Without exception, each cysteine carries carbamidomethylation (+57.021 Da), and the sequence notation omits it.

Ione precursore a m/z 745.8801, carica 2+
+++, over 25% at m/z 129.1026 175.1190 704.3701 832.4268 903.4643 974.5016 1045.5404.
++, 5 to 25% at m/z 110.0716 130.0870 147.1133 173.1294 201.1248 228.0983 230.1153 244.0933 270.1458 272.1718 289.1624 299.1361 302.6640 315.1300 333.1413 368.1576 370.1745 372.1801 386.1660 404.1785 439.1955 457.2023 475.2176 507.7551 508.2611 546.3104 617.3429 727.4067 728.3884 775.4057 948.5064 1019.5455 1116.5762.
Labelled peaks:
173.13	a2
175.12	y1
201.12	b2
230.12	int SAA
270.15	b3-18
289.16	y3
333.14	int SSSA
617.34	y7
704.37	y8
775.41	y9
832.43	y10
903.46	y11
974.50	y12
1045.54	y13
1116.58	y14
Possible identities:
* ISSSAAAAGASAGTVGGR	0.99
Precursor mass error: -1.9 ppm | Cleavages seen: 11 of 17 | Protein match: Microphthalmia associated transcription factor (EmuJ_000774700, A0A068YA83) | Protein's organism: Echinococcus multilocularis

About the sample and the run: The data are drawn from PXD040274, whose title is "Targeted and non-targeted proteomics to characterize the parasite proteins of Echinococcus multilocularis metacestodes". The sample was obtained from Echinococcus multilocularis. Recorded for this sample: material: metacestode vesicle tissue; method: nanoLC C18, Q Exactive, data-dependent label-free. Proteolytic enzyme: trypsin. MS2 fragmentation method: HCD.